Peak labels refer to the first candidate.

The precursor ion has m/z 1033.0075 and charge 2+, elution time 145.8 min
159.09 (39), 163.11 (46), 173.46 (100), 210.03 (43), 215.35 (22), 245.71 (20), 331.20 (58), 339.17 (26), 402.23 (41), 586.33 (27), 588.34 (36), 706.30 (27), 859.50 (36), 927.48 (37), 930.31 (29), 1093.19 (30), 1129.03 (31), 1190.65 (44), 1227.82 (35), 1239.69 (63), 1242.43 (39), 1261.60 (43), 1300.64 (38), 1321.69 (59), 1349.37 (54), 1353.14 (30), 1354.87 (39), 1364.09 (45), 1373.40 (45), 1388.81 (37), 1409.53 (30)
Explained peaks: {"y(3) +PSK": 331.20, "y(4) +A": 402.23, "y(6) +SV": 588.34, "y(9) +SAL": 859.50, "y(12) +TVM": 1190.65, "y(13) +M": 1321.69, "imm W": 159.09}
Candidates, best first:
#1 DSWNAGIMTVMSALSVAPSK | 90%
Calculated mass: 2064.0020 Da | Share of listed intensity explained: 25% | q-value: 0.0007 | Residues whose order the peaks leave open: D1-I7, T9-M11, S12-L14, S15-V16, P18-K20

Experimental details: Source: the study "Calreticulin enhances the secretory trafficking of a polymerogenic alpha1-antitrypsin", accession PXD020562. Sample organism: Homo sapiens. Sample details: strain: Huh7.5; material: hepatoma cells; treatment: transfected with eYFP-ATZ; extract: GFP-Trap pull-down of eYFP-ATZ. Digestion protease: trypsin. The spectra were recorded with HCD fragmentation.